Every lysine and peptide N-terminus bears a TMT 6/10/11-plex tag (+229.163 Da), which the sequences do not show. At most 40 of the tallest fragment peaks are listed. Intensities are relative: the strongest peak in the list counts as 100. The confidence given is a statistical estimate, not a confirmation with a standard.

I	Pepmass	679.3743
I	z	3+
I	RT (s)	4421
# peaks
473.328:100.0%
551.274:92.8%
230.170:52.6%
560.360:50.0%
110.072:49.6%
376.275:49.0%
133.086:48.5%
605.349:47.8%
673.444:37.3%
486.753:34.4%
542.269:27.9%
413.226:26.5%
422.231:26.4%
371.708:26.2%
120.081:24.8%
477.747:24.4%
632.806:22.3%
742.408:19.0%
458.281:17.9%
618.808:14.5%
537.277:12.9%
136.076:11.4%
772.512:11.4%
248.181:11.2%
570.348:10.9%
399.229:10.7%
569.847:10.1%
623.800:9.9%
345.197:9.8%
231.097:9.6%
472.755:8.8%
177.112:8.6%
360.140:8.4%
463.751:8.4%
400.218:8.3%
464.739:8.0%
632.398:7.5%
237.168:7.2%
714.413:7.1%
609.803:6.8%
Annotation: y1 (376.275), y2 (473.328), y2(2+) (237.168), y3 (560.360), y4 (673.444), y5 (772.512), b1 (345.197), b2 (458.281), b3 (605.349), b4 (742.408), b4(2+) (371.708), b5(2+) (422.231), b6(2+) (486.753), b7(2+) (551.274), b8(2+) (632.806), b5-H2O(2+) (413.226), b6-H2O(2+) (477.747), b7-H2O(2+) (542.269), b8-H2O(2+) (623.800), a4 (714.413), int(TE) (231.097), int(TEE) (360.140), imm(H) (110.072), imm(F) (120.081), imm(Y) (136.076), cleaved tag (230.170)
Peptide call: DIFHTEEYVLSPK - secure, 99%
Modified residues: only the fixed ones
Chemical formula: C89[13C]8H148N18[15N]2O27
Monoisotopic mass: 2035.1032 Da
Mass error: -1.0 ppm
Share of listed intensity explained: 82%
Cleavages seen: 12 of 12
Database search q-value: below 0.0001
From protein: Protein phosphatase 1 regulatory subunit 3A (PPP1R3A, A0A5F5Q4B8)
Taxon: Equus caballus
Neutral mass: 2035.101 Da

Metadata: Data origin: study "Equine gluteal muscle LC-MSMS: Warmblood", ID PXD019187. The biological source of the sample is Equus caballus. Recorded for this sample: strain: Warmblood; material: gluteus medius muscle; mixed groups: myofibrillar myopathy and control horses in one TMT10 set; extract: RIPA buffer protein extract, tryptic peptides. For digestion, trypsin was used. Spectra were acquired on Q Exactive HF.